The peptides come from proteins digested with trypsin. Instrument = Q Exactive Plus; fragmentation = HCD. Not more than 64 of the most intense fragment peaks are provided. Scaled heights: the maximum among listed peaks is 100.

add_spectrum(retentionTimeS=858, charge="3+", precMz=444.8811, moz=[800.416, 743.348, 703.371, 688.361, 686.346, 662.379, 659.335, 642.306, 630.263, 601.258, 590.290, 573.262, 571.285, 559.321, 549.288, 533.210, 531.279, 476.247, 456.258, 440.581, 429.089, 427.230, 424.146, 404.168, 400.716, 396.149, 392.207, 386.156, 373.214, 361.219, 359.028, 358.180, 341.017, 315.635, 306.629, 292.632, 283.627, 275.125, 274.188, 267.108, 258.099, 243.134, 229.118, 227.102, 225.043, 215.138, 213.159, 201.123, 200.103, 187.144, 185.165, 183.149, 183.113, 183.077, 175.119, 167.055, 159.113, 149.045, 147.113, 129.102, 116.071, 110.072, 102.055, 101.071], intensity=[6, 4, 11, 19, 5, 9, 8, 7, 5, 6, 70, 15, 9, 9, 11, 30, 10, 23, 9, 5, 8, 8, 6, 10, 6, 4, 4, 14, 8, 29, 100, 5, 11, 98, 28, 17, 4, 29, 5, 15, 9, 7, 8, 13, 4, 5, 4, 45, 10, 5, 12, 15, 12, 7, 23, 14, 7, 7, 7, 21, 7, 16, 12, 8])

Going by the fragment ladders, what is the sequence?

The precursor appears at m/z 444.8811 with charge 3+; its neutral mass is 1331.621 Da.

The y series goes from the C-terminus, and its starting value is water plus a proton (19.018):
y1 175.119: +156.101 = R
y2 274.188: +99.069 = V
y3 361.219: +87.031 = S
y4 476.247: +115.028 = D
y5 590.290: +114.043 = N
y6 703.371: +113.081 = L/I
The gap from the last y ion to the whole peptide (MH+) is 629.26, which corresponds to an unresolved gap

b series, read from the N-terminus, beginning at a proton (1.007):
b2 275.125: +274.118 = tentatively H + H
b3 404.168: +129.043 = E
b4 533.210: +129.042 = E
b5 630.263: +97.053 = P
b6 743.348: +113.085 = L/I

Putting the steps together: <gap 274.118>EEPLNDSVR. This is not a full sequence. L = Leu or Ile.

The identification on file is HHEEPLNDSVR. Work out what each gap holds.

274.118 Da is HH, whose residues add up to 274.118.
Total: 1331.622 Da calculated, 1331.621 Da from the precursor.

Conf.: near certain, 99%
Identified fragments:
mz,ion
102.055,imm E
110.072,imm H
175.119,y1
227.102,int EP
267.108,b4²⁺
274.188,y2
275.125,b2
306.629,b5-H2O²⁺
315.635,b5²⁺
361.219,y3
386.156,b3-H2O
392.207,y7-NH3²⁺
396.149,int HEE
400.716,y7²⁺
404.168,b3
476.247,y4
533.210,b4
573.262,y5-NH3
590.290,y5
630.263,b5
686.346,y6-NH3
703.371,y6
743.348,b6